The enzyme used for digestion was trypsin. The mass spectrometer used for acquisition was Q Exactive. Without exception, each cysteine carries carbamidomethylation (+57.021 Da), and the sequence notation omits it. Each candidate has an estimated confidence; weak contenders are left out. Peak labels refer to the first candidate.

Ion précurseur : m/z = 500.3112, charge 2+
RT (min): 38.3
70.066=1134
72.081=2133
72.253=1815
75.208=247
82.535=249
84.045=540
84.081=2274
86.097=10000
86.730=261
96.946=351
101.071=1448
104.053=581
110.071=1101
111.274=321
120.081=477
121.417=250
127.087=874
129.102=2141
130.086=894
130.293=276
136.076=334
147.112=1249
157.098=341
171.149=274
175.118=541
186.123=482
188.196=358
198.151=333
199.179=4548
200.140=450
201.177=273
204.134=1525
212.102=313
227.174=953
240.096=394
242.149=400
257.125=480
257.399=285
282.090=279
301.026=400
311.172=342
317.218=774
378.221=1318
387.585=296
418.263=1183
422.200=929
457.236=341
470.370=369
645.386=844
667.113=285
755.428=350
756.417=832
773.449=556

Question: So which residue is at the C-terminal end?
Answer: Lysine, written K.

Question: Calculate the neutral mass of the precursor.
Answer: Neutral mass = 2 × (m/z − 1.00728) = 998.608 Da.

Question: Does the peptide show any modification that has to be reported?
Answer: Negative.

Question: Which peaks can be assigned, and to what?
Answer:
  86.097 imm(L/I)
  199.179 a2
  84.081 imm(K-NH3)
  129.102 y1-H2O
  72.081 imm(V)
  204.134 y2
  101.071 imm(Q)
  378.221 y7-H2O^2
  147.112 y1
  418.263 y4
  227.174 b2
  130.086 y1-NH3
  645.386 y6
  756.417 y7-NH3
  317.218 y3
  773.449 y7
  84.045 imm(Q-NH3)
  186.123 y2-H2O
  257.125 internal-QQ
  242.149 internal-LQ
  755.428 y7-H2O
  457.236 internal-QQVT

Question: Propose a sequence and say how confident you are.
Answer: LLQQVTLGK, very high, 99%

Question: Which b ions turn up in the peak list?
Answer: b2.

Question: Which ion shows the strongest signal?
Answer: The annotation at m/z 86.097 is imm(L/I), which stands for the immonium ion of leucine or isoleucine.

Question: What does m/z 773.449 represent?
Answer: That peak, m/z 773.449, is y7: the last 7 residues (QQVTLGK), charge 1+.